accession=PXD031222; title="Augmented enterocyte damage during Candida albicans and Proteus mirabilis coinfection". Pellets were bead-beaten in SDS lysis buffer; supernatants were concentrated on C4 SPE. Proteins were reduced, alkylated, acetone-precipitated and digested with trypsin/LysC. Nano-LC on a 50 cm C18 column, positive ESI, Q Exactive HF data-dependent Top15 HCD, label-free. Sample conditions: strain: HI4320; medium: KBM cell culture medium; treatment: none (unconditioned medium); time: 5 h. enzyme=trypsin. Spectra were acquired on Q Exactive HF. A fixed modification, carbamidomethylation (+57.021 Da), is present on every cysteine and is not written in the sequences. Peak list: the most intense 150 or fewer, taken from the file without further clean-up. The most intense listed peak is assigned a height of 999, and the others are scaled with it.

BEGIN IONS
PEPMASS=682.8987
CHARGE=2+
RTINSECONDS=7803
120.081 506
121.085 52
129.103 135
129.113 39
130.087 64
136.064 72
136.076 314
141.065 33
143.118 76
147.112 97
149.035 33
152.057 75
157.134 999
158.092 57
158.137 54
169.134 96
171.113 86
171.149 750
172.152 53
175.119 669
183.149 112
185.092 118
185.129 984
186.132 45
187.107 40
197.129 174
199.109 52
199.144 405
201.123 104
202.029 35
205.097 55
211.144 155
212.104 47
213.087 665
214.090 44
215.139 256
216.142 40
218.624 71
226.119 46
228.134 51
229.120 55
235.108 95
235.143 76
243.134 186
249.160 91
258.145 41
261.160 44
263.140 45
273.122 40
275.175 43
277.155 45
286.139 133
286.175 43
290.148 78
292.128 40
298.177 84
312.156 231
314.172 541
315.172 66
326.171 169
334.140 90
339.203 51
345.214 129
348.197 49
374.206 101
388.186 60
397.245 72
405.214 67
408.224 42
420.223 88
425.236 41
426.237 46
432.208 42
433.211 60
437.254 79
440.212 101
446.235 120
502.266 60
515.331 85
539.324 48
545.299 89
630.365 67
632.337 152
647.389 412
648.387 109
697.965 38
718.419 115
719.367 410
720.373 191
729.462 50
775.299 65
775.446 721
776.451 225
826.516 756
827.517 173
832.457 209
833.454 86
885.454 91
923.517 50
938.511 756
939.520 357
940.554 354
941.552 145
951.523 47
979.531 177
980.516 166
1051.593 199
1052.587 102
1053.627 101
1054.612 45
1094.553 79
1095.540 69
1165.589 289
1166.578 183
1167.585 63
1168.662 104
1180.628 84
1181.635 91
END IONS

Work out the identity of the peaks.
y1 (175.119) | y4 (515.331) | y6 (729.462) | y7 (826.516) | y8 (940.554) | y9 (1053.627) | y10 (1168.662) | b2 (197.129) | b3 (312.156) | b4 (425.236) | y1-NH3 (158.092) | b7-H2O (719.367) | b8-H2O (832.457) | a2 (169.134) | a4 (397.245) | int. PDI (326.171) | int. INPT (426.237) | int. PDIN (440.212) | imm(R) (129.113) | b7-H2O 13C (720.373) | y7 13C (827.517) | b8-H2O 13C (833.454) | y8 13C (941.552)

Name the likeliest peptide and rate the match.
VPDINPTINILR, probability 0.99
Likely also present: ALEIYGAPIYVR [z=2] - b2 (185.129) | b3 (314.172) | y3 (437.254) | y5 (647.389) | y7 (775.446) | y8 (938.511) | y9 (1051.593)